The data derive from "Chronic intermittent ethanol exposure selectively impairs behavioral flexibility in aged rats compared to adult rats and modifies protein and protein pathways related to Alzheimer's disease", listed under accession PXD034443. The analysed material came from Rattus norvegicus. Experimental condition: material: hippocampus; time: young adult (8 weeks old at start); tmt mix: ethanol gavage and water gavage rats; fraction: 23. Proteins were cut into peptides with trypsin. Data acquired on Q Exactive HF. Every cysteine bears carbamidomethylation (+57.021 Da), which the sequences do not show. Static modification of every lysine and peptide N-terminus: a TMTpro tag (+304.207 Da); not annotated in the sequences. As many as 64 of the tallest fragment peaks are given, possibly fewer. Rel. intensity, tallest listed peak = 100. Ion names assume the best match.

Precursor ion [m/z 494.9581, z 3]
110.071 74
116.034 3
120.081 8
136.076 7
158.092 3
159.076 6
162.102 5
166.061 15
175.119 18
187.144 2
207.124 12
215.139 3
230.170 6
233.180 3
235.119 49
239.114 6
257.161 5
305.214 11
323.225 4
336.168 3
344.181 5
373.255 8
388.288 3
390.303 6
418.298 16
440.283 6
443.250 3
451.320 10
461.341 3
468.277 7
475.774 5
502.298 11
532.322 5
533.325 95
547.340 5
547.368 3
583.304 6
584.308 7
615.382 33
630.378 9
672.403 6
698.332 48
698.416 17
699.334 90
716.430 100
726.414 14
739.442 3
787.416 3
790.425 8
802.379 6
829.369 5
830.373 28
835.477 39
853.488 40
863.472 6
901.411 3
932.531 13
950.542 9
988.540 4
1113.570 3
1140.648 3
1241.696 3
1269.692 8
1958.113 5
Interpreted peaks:
ion	m/z
y1+	175.12
y3+	373.26
y4+	502.30
y5+	615.38
y6+	716.43
y7+	853.49
y8+	950.54
y8++	475.77
b1+	418.30
b2+	533.33
b3+	630.38
y1-NH3+	158.09
y2-NH3+	257.16
y6-H2O+	698.42
y7-H2O+	835.48
y8-H2O+	932.53
a1+	390.30
internal-TL-CO	187.14
internal-PH-CO	207.12
internal-TL	215.14
internal-PH	235.12
internal-HT	239.11
internal-PHT	336.17
internal-TLE	344.18
internal-TLEV	443.25
H immonium	110.07
tag ion	305.21
Possible identities:
1) LDPHTLEVVR [secure]
PTMs: only the fixed ones
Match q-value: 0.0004
Source protein: Noelin-2 (Olfm2, Q568Y7)
Species: Rattus norvegicus
Order taken from the database: none